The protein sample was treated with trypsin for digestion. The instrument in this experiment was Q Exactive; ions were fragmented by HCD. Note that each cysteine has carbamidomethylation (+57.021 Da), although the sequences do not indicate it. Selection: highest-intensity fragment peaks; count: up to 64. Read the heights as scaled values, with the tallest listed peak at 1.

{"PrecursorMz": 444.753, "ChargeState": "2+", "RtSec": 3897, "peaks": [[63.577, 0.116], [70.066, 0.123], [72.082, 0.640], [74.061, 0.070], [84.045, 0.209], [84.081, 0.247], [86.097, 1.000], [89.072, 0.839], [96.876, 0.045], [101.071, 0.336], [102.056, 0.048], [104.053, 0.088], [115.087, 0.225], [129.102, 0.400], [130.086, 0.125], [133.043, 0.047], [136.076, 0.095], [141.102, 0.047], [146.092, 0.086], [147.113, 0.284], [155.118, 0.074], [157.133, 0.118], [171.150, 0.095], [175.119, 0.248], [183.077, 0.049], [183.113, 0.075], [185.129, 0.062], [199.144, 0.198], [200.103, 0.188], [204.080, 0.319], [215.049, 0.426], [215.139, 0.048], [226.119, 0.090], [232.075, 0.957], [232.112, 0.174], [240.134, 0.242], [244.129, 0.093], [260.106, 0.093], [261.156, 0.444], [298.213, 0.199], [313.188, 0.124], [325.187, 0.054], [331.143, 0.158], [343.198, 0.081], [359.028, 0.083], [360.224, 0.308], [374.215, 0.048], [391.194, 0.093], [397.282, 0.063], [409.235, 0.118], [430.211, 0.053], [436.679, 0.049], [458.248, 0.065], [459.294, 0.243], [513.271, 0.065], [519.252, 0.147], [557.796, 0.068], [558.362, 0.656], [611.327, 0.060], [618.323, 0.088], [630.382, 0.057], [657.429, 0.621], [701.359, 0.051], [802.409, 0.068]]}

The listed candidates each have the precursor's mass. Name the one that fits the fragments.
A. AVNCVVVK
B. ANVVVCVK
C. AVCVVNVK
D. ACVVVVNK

Which one? D, ACVVVVNK. Matched b and y fragment ions: 2 for A, 2 for B, 7 for C and 10 for D.

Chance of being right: 0.99
Ions assigned: 72.082 is immonium V | 84.081 is immonium K-NH3 | 129.102 is y1-H2O | 130.086 is y1-NH3 | 133.043 is immonium C(cam) | 147.113 is y1 | 171.150 is int(VV-CO) | 199.144 is int(VV) | 204.080 is a2 | 232.075 is b2 | 232.112 is int(CV-CO) | 244.129 is y2-NH3 | 260.106 is int(CV) | 261.156 is y2 | 298.213 is int(VVV) | 313.188 is int(VVN) | 331.143 is b3 | 343.198 is y3-NH3 | 360.224 is y3 | 397.282 is int(VVVV) | 409.235 is y7(2+) | 430.211 is b4 | 459.294 is y4 | 558.362 is y5 | 657.429 is y6